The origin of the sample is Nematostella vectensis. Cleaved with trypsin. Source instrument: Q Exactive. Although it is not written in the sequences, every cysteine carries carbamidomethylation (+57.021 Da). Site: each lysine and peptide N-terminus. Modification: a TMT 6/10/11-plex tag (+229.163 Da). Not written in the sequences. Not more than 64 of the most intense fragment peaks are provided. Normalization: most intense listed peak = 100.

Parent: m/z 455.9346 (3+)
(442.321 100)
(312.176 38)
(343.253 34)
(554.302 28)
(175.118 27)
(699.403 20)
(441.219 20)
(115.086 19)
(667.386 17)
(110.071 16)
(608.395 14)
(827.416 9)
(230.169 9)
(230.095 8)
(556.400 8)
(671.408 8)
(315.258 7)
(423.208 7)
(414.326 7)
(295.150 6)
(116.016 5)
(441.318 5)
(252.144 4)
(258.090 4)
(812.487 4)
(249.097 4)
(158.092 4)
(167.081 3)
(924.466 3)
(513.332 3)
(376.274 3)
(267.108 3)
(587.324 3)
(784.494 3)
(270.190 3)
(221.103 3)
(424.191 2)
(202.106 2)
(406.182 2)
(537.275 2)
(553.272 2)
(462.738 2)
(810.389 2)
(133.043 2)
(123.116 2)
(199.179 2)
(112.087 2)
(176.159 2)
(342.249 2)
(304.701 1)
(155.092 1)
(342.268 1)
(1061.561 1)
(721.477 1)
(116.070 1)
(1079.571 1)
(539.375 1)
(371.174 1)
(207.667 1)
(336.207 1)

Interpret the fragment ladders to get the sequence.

The neutral mass of the precursor (m/z 455.9346, 3+) is 1364.782 Da.

y-ion ladder, read starting at the C-terminus, from H2O plus a proton (19.018):
y1 175.118: +156.100 = R
y2 312.176: +137.058 = H
y3 441.219: +129.043 = E
y4 554.302: +113.083 = L/I
y5 667.386: +113.084 = L/I
y6 827.416: +160.030 = C(+57.02)
y7 924.466: +97.050 = P
From the last y ion to the intact peptide (MH+): 441.32 = a gap that fits L/I + V, after taking off the terminal +229.16 (order open)

With a proton (1.007) as the starting point, the b ladder from the N-terminus reads:
b1 343.253: +342.246 = L/I with the terminal +229.16
b2 442.321: +99.068 = V
b3 539.375: +97.054 = P
b4 699.403: +160.028 = C(+57.02)
b5 812.487: +113.084 = L/I

Result: LVPCLLEHR, 1364.780 Da (calculated). These steps cannot tell L from I.

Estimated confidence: secure
Peak identities:
110.071 H immonium
112.087 R-NH3 immonium
133.043 C(cam) immonium
158.092 y1-NH3
175.118 y1
230.095 PC-CO internal
230.169 tag ion
249.097 EH-H2O internal
258.090 PC internal
267.108 EH internal
295.150 y2-NH3
312.176 y2
315.258 a1
343.253 b1
371.174 PCL internal
414.326 a2
423.208 y3-H2O
424.191 y3-NH3
441.219 y3
442.321 b2
462.738 y7²⁺
537.275 y4-NH3
539.375 b3
554.302 y4
667.386 y5
671.408 a4
699.403 b4
784.494 a5
810.389 y6-NH3
812.487 b5
827.416 y6
924.466 y7